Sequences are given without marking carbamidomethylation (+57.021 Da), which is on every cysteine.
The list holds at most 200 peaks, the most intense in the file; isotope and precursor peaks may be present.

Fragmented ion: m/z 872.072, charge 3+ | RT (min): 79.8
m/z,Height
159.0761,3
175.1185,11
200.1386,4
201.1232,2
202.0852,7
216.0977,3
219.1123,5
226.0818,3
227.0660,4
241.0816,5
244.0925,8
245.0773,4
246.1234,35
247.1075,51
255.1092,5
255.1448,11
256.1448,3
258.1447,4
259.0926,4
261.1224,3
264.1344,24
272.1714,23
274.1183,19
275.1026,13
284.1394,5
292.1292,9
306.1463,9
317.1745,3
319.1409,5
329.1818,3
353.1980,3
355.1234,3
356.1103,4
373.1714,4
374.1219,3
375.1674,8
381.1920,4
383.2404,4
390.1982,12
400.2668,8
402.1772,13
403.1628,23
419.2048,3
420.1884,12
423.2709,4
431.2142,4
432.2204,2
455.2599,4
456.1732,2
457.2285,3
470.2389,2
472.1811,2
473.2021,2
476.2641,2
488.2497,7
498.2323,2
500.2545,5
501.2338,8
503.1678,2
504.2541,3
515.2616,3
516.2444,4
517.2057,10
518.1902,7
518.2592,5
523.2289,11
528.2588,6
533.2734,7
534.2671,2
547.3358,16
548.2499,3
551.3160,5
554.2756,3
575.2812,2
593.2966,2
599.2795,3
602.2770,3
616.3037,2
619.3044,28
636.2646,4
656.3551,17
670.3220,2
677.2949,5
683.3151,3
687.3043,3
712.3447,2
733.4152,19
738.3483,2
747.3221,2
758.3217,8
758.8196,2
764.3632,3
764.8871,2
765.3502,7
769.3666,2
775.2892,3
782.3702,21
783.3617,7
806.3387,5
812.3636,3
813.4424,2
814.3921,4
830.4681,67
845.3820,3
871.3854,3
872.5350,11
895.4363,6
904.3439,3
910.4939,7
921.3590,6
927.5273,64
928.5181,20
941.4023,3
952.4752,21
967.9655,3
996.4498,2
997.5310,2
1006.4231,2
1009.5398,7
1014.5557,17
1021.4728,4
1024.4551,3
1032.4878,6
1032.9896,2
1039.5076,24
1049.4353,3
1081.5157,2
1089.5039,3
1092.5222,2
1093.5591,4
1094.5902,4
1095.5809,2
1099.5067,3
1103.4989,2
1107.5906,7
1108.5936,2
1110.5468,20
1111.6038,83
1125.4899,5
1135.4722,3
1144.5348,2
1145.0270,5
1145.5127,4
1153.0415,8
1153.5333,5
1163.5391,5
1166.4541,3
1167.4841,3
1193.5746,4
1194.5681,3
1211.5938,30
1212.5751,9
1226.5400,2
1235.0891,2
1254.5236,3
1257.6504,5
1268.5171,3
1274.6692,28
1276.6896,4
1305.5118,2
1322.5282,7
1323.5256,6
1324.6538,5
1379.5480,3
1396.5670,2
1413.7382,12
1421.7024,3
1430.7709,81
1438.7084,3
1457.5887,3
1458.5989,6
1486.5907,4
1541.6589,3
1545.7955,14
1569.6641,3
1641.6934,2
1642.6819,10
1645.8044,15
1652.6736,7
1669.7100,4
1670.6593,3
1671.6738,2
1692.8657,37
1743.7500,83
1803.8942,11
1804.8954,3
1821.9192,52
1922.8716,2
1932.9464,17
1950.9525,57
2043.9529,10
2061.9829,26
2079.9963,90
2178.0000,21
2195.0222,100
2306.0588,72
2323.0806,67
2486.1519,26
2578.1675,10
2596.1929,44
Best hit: QYQDEEEFDRYPSPPWFKPR (very high)
Calculated mass: 2613.1925 Da | Explained intensity: 60% | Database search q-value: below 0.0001 | Precursor neutral mass: 2613.194 Da
Interpreted peaks:
2195.02: y17
2080.00: y16
1111.60: y9
1430.77: y11
2306.06: y18-NH3
2323.08: y18
830.47: y6
927.53: y7
1950.95: y15
1821.92: y14
1692.87: y13
1274.67: y10
2061.98: y16-H2O
2486.15: y19
264.13: a2
403.16: b3-NH3
272.17: y2
2178.00: y17-NH3
274.12: b2-H2O
733.42: y5
656.36: internal-PPWFK
1932.95: y15-H2O
1014.56: y8
547.34: y4
1545.80: y12
275.10: b2-NH3
402.18: b3-H2O
420.19: b3
1413.74: y11-NH3
1803.89: y14-H2O
175.12: y1
255.14: y2-NH3
517.21: b4-H2O
292.13: b2
400.27: y3
244.09: internal-QD
1153.04: y18-H2O++
910.49: y7-NH3
518.19: b4-NH3
1322.53: b10-H2O
528.26: internal-PPWF
1323.53: b10-H2O isotope
284.14: internal-PW
1153.53: y18-H2O++ isotope
1257.65: y10-NH3
241.08: internal-EE-H2O
356.11: internal-DEE-H2O
259.09: internal-EE
227.07: internal-DE-H2O
381.19: internal-PPW
383.24: y3-NH3
245.08: internal-DE
1486.59: b11-NH3
419.20: internal-FDR
1089.50: y17-NH3++
374.12: internal-DEE
1670.66: b13-NH3
1804.90: y14-H2O isotope
504.25: internal-RYPS
941.40: b15++
548.25: internal-EFDR
216.10: internal-QD-CO
261.12: internal-YP
775.29: b6-H2O
256.14: internal-PW-CO
764.89: y12-NH3++
1671.67: b13-NH3 isotope
997.53: y8-NH3
712.34: internal-PSPPWF
813.44: y6-NH3
Probable co-eluting peptide: TGFNLTASGIYTQNEK, 2+, precursor 872.43. Ions: b2 159.08, b3 306.15, y3 390.20, y4 518.26, b5 533.27, y5 619.30, y6 782.37, y8 952.48, y9 1039.51, y10 1110.55, y11 1211.59

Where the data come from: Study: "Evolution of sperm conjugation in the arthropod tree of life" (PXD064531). Experimental condition: organism: Cuerna striata; material: spermatostyles (pooled from several males); extract: SDS-PAGE gel slice, in-gel tryptic digest; fraction: gel slice 3. Cleaved with trypsin. MS/MS acquired on Orbitrap Fusion Lumos.